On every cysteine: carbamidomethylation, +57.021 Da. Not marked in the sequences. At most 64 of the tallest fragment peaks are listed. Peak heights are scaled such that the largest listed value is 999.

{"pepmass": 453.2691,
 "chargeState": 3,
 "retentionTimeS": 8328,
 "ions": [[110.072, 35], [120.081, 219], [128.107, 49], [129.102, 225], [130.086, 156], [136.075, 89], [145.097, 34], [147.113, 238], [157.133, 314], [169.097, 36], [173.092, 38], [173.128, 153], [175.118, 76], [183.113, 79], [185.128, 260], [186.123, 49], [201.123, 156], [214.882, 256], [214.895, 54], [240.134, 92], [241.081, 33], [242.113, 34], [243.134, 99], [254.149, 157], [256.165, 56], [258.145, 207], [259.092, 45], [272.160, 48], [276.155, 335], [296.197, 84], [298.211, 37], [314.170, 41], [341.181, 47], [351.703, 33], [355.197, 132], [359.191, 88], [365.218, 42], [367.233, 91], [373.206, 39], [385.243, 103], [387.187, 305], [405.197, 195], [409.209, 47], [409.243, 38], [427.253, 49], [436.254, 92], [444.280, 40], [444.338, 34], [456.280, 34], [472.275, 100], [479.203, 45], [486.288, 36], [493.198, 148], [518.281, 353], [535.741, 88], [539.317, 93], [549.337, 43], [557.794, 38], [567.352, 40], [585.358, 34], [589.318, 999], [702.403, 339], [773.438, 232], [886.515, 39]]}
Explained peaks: 589.318 -> y5; 518.281 -> y4; 702.403 -> y6; 276.155 -> y2; 157.133 -> internal-LA-CO; 185.128 -> internal-LA; 147.113 -> y1; 129.102 -> y1-H2O; 258.145 -> b2; 130.086 -> y1-NH3; 385.243 -> b7++; 472.275 -> b4; 243.134 -> internal-EI; 240.134 -> b2-H2O; 359.191 -> b3; 427.253 -> internal-LIAE; 272.160 -> b5++; 341.181 -> b3-H2O; 314.170 -> internal-IAE; 444.280 -> a4; 886.515 -> y8; 298.211 -> internal-LAL; 351.703 -> y6++
Suggested sequence: KETLALIAEIEK
Confidence: 0.90
Alternative assignments: KETLALIAIEEK [0.05]
Two adjacent residues could be the other way round.
Elemental formula: C61H108N14O20
Theoretical neutral mass: 1356.7864 Da
Precursor error: -0.7 ppm
Bond coverage: 9 of 11
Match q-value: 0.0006
Observed mass: 1356.785 Da
Residues the ladder does not order: K1-E2, E9-I10

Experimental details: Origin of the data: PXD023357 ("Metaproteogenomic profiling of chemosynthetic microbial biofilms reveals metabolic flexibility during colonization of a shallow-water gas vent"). Digestion: trypsin.